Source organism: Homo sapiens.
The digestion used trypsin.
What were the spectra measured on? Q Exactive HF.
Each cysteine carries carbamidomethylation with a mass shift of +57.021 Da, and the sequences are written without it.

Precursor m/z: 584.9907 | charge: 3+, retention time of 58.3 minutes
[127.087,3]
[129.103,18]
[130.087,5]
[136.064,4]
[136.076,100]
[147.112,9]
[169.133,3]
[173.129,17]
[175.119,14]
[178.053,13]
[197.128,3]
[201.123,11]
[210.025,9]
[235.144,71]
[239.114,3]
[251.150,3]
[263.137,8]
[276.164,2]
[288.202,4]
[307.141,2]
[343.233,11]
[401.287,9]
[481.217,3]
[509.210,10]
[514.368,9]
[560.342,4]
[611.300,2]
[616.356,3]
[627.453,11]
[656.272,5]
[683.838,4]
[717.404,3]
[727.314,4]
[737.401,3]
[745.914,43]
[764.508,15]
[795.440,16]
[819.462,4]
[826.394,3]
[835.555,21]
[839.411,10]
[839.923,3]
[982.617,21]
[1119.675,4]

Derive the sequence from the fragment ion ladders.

The neutral mass is 1751.950 Da for the 3+ precursor at m/z 584.9907.

y series, read from the C-terminus, beginning at water plus a proton (19.018):
y1 175.119: +156.101 = R
y2 288.202: +113.083 = L/I
y3 401.287: +113.085 = L/I
y4 514.368: +113.081 = L/I
y5 627.453: +113.085 = L/I
y6 764.508: +137.055 = H
y7 835.555: +71.047 = A
y8 982.617: +147.062 = F
y9 1119.675: +137.058 = H
How far from the last y ion to MH+? 633.28 = a stretch of undetermined residues

These steps get as far as [633.28 Da]HFAHLLLLR, leaving the gaps open. L = Leu or Ile.

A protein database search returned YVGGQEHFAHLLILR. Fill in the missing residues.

633.28 Da is YVGGQE, whose residues add up to 633.276.
The peptide's calculated mass is 1751.947 Da.

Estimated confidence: confident
Explained peaks:
m/z 136.076: Imm-Y
m/z 175.119: y1
m/z 235.144: a2
m/z 251.150: int HL
m/z 263.137: b2
m/z 288.202: y2
m/z 401.287: y3
m/z 514.368: y4
m/z 560.342: y9^2
m/z 611.300: b11-H2O^2
m/z 616.356: y10-NH3^2
m/z 627.453: y5
m/z 717.404: y12^2
m/z 737.401: y13-NH3^2
m/z 745.914: y13^2
m/z 764.508: y6
m/z 795.440: y14^2
m/z 835.555: y7
m/z 982.617: y8
m/z 1119.675: y9